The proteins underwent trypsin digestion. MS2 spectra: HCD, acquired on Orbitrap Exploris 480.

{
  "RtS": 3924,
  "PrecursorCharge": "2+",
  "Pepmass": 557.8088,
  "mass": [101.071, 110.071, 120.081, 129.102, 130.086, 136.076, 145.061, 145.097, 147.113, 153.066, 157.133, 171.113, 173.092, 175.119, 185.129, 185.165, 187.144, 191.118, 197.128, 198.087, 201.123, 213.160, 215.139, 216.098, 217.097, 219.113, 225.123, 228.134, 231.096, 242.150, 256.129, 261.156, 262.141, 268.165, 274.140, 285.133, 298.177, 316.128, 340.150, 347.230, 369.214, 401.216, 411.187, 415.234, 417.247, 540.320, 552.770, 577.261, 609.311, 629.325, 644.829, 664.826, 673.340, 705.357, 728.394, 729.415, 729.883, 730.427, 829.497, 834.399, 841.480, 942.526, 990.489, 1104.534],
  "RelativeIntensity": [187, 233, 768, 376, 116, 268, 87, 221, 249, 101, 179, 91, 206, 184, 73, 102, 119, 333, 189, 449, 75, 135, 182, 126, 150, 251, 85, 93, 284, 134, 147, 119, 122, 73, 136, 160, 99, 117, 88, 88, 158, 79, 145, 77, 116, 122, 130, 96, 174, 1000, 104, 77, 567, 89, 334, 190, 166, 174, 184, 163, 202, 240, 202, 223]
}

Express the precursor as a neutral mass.
Take the m/z, subtract 1.00728, multiply what remains by 2, and you get 1113.603 Da.

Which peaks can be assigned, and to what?
145.10 (a2), 173.09 (b2), 175.12 (y1), 256.13 (b3-H2O), 274.14 (b3), 369.21 (b4-H2O), 417.25 (y3), 629.33 (y5), 728.39 (y6), 841.48 (y7), 942.53 (y8)

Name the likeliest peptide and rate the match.
TATLVPDLER
Probability correct: 99%
Apparently also in the isolation window: GSALGALNGVEKWEDK (3+, m/z 558.62): 145.06 (b2), 147.11 (y1), 216.10 (b3), 262.14 (y2), 577.26 (y4), 705.36 (y5), 834.40 (y6), 990.49 (y8), 1104.53 (y9)